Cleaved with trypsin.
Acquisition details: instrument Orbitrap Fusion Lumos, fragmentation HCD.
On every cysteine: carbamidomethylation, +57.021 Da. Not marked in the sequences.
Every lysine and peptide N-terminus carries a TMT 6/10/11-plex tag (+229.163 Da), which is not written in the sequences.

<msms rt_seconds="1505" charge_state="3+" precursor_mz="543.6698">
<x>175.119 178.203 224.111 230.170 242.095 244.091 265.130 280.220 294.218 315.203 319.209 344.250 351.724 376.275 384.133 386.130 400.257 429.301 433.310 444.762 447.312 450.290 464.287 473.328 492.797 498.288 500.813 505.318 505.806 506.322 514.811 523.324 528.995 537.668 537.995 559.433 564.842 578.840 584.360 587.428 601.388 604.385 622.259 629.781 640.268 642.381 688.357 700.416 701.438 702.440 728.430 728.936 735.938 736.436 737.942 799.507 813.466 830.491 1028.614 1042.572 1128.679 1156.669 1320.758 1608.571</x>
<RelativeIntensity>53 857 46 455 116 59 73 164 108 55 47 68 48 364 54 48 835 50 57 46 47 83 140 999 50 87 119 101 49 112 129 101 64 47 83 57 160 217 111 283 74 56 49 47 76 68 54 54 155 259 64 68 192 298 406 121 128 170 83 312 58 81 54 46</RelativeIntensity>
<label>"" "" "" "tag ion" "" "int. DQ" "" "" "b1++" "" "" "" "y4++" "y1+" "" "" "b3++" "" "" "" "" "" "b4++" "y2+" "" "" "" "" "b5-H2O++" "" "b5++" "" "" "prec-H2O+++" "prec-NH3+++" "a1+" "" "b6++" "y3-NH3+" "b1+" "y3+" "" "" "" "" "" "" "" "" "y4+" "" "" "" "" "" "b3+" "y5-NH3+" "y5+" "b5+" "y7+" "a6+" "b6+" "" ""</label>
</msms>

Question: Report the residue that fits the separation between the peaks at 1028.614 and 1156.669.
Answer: The match is glutamine (Q): gap 128.055, residue mass 128.059.

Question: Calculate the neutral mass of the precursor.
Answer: Mass (neutral) 1627.988 Da, computed as (m/z − 1.00728) × 3.

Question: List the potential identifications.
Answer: KPDQTQPK
Chance of being right: 99%
Runners-up: none close

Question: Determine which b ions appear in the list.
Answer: b1, b3, b4, b5 and b6.

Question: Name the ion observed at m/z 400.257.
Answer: That's b3++ at m/z 400.257, in other words the first 3 residues (KPD), charge 2+.